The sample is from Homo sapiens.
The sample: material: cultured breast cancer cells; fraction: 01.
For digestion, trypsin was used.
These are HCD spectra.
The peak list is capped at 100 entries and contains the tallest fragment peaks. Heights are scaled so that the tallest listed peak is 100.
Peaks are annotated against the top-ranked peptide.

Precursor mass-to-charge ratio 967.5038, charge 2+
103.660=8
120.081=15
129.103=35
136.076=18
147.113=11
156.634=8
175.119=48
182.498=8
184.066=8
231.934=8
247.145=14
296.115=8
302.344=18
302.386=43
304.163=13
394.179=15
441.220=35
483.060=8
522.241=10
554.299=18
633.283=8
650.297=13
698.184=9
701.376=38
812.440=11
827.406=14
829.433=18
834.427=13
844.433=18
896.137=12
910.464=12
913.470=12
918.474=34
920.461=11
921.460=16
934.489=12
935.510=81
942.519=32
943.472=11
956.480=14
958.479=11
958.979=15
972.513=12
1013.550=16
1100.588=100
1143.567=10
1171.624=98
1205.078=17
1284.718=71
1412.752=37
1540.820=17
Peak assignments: y9+ at 1100.588, y10+ at 1171.624, p-CH4SO++ at 935.510, y11+ at 1284.718, y1+ at 175.119, y5+ at 701.376, y12+ at 1412.752, y3+ at 441.220, y7+ at 942.519, y6+ at 829.433, y14++ at 844.433, y4+ at 554.299, y13+ at 1540.820, y8+ at 1013.550, b8+ at 921.460, b3+ at 394.179, p-NH3++ at 958.979, imm F at 120.081, b2+ at 247.145, y2+ at 304.163, b7+ at 834.427, b5+ at 650.297, y14-CH4SO++ at 812.440, b4+ at 522.241
Best match: VFM(+15.99)QQLASALQFLHER
Assignment confidence: almost certain, 99%
Alternatives: nothing close
Modified residues: oxidation on M3
Precursor mass error: +2.6 ppm
Intensity explained: 67%
Organism: Homo sapiens
Precursor neutral mass: 1932.993 Da
Residues whose order the peaks leave open: V1-F2